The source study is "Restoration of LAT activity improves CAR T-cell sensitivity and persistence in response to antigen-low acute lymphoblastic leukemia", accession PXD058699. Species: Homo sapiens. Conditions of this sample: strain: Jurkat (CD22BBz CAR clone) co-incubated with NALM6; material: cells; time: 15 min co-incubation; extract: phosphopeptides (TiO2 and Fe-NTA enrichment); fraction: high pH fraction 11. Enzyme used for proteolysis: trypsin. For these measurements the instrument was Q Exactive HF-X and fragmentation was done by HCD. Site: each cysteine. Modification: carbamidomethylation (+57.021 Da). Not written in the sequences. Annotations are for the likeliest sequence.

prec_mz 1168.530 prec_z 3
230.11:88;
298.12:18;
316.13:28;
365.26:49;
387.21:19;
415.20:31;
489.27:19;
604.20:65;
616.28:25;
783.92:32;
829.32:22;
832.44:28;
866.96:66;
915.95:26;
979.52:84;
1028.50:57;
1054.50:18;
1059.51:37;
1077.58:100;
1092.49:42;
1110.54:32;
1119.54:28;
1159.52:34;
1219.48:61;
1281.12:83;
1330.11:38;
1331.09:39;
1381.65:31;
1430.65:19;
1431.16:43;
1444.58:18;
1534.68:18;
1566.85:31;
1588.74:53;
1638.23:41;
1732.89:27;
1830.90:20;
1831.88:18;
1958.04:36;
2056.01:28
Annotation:
365.26: y3+
1077.58: y9+
1566.85: y13+
783.92: y13++
1830.90: y15+
915.95: y15++
2056.01: y17+
1028.50: y17++
1330.11: y23++
1430.65: y25++
230.11: b2+
866.96: y15-H3PO4++
1958.04: y17-H3PO4+
979.52: y17-H3PO4++
1281.12: y23-H3PO4++
1381.65: y25-H3PO4++
1588.74: y29-H3PO4++
298.12: int PSM-H2O
316.13: int PSM
415.20: int PSMV
604.20: int PGSCSD
616.28: int PSMVSN
Sequence: TQPSMVSNPGSCSDPQPS[Phospho]PEMK[Label:2H(4)]PHSYLDAIR[Label:13C(6)]
How sure: fairly high, 90%
Mods: phosphorylation on S18, a SILAC label on K22 and a heavy SILAC label on R31 | Elemental formula: C137[13C]6H222[2H]4N41O53PS3 | Share of listed intensity explained: 65% | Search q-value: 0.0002 | Taxon: Homo sapiens | Precursor neutral mass: 3502.568 Da | Order not shown by the fragments: T1-Q2, P3-V6, S7-N8, P9-D14, P15-Q16, P17-S18, P19-K22, P23-D28, A29-R31